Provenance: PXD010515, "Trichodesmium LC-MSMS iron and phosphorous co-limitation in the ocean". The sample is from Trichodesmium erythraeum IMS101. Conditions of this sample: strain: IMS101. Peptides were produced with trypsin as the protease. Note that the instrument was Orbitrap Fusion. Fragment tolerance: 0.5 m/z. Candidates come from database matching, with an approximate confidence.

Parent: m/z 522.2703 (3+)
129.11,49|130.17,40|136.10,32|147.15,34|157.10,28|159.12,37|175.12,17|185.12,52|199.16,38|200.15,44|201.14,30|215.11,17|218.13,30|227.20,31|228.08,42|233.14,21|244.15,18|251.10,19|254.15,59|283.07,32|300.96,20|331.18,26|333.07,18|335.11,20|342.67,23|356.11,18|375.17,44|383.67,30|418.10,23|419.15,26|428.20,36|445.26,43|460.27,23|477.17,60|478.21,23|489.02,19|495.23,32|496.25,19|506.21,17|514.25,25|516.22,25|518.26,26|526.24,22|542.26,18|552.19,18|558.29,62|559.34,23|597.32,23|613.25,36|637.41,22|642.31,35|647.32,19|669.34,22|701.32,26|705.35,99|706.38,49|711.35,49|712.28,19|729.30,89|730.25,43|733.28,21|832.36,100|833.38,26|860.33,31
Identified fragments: y1 = 147.15; y2 = 218.13; y3 = 331.18; y4 = 445.26; y5 = 558.29; b2 = 254.15; b5 = 495.23; b6 = 642.31; b7 = 729.30; b8 = 860.33; y2-H2O = 200.15; b7-H2O²⁺ = 356.11; a3 = 283.07; a1 or y1-H2O = 129.11; p-H2O³⁺ = 516.22; y5 M+1 = 559.34; b7 M+1 = 730.25
Assignment: RPGPSM[Oxidation]SMFLNIAK [99%]
Modifications: oxidation on M6 | Elemental formula: C68H113N19O19S2 | Error: -0.7 ppm | Intensity explained: 32% | Bond coverage: 10 of 13 | Protein's organism: Trichodesmium erythraeum | Measured neutral mass: 1563.789 Da | Residues the ladder does not order: R1-P2, G3-S5